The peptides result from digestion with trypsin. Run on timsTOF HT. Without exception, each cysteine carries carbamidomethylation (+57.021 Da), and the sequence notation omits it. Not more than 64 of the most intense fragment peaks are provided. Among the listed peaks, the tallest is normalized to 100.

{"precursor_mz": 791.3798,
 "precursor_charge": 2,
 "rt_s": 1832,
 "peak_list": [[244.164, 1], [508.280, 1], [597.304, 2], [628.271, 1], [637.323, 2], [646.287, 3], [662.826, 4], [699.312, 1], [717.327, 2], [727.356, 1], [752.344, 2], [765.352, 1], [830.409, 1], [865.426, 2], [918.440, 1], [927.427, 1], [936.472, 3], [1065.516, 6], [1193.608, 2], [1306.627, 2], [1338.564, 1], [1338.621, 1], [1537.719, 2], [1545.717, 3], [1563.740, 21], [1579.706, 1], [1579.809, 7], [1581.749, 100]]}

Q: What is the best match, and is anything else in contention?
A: EQMKEAIDEYTPK (near certain)

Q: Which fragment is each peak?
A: 244.16: y2, 508.28: y4, 637.32: y5, 752.34: y6, 865.43: y7, 936.47: y8, 1065.52: y9, 1193.61: y10, 597.30: y10^2, 662.83: y11^2, 646.29: b5, 717.33: b6, 830.41: b7, 1338.56: b11, 918.44: y8-H2O, 1306.63: y11-H2O, 628.27: b5-H2O, 699.31: b6-H2O, 927.43: b8-H2O, 1581.75: p

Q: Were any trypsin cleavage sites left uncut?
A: Total missed: 1 (after K4).

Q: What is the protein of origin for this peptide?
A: Peptidase S8 (D1632_14605, A0A3M7L7S0), residues 249 to 261 (shared; other genes: 1).